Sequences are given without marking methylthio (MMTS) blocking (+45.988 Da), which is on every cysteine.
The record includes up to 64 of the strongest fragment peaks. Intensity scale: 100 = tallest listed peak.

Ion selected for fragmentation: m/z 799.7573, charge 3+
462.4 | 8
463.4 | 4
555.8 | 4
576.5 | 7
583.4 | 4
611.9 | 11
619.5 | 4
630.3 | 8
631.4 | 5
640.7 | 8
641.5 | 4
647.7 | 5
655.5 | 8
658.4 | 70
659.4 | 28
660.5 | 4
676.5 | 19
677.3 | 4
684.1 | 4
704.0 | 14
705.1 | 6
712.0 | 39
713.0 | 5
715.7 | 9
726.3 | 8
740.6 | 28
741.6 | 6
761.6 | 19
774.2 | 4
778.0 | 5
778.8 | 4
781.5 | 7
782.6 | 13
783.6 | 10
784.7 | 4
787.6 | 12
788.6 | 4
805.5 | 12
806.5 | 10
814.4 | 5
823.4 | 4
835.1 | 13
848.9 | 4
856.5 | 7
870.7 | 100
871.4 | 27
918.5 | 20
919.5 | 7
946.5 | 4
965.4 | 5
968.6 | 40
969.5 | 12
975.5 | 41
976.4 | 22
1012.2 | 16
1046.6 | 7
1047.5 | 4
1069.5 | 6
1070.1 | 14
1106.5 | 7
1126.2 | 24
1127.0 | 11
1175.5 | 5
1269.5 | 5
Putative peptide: GHAAPILYAAWAEAGLFPVSDLK 99%
Modified residues: none; Elemental formula: C114H169N27O30; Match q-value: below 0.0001; Protein match: transketolase (BEMITA_LOCUS270, A0A9N9ZYM0)
Labelled peaks:
ion	m/z
b17^2	870.7
y6	658.4
y9	975.5
b19^2	968.6
b14^2	712.0
b15^2	740.6
y6 M+1	659.4
b22^2	1126.2
y9 M+1	976.4
y8	918.5
b13^2	676.5
b20^2	1012.2
y7	805.5
b12^2	611.9
y4	462.4
y10	1046.6
y8 M+1	919.5
b11^2	576.5
b21^2	1069.5
y11	1175.5
b10	965.4
b8	823.4
y10 M+1	1047.5

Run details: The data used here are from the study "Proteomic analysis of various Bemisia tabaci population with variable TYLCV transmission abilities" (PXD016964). Source species: Bemisia tabaci. Whole-body proteomes of nine laboratory-reared whitefly populations from two cryptic species (MEAM1 and MED) differing in their ability to transmit Tomato yellow leaf curl virus were compared. The aim was to find insect and bacterial symbiont proteins associated with efficient virus transmission, with three biological and three technical replicates per population. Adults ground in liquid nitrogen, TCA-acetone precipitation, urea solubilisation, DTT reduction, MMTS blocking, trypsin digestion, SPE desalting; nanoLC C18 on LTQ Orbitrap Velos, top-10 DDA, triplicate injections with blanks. Sample details: material: whole adult insects; medium: cotton seedlings. Protease: trypsin. The instrument was LTQ Orbitrap Velos. Expect fragment mass errors of up to 0.5 m/z.